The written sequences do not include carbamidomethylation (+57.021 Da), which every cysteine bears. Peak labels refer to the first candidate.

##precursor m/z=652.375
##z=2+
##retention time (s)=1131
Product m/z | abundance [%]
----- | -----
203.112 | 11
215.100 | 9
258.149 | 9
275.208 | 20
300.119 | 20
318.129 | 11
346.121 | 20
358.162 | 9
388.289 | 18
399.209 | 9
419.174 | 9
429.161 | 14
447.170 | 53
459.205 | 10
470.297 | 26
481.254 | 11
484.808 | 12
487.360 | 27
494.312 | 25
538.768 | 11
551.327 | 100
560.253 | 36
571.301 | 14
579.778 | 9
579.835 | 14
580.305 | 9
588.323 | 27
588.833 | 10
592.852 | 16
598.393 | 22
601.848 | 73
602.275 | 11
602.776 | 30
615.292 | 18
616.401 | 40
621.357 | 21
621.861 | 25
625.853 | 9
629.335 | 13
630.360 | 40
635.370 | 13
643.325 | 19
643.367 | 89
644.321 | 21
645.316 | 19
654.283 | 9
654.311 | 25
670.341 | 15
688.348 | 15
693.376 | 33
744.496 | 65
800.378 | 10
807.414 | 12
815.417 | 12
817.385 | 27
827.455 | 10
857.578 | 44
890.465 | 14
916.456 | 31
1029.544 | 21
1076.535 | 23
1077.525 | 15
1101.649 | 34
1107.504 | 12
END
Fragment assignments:
275.208  y2 +KK
388.289  y3 +L
487.360  y4 +V
616.401  y5 +E
744.496  y6 +K
857.578  y7 +L
1101.649  y9 +DE
551.327  y9²⁺
601.848  y10²⁺ +T
318.129  b3 +TTD
447.170  b4 +E
560.253  b5 +L
688.348  b6 +K
817.385  b7 +E
916.456  b8 +V
1029.544  b9 +L
598.393  y5-H2O
484.808  y8-H2O²⁺
592.852  y10-H2O²⁺
300.119  b3-H2O
429.161  b4-H2O
670.341  b6-H2O
419.174  a4
643.367  p-H2O²⁺
346.121  internal TDE
358.162  internal DEL
459.205  internal TDEL
470.297  internal LKEV
Candidates:
* TTDELKEVLKK | confident, 99%
Monoisotopic mass: 1302.7395 Da | Intensity explained: 60% | Bond coverage: 9 of 10 | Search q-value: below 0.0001

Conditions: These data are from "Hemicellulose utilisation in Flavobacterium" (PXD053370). The biological source of the sample is Flavobacterium sp. F52. The sample was digested using trypsin. Spectra were acquired on Orbitrap Fusion.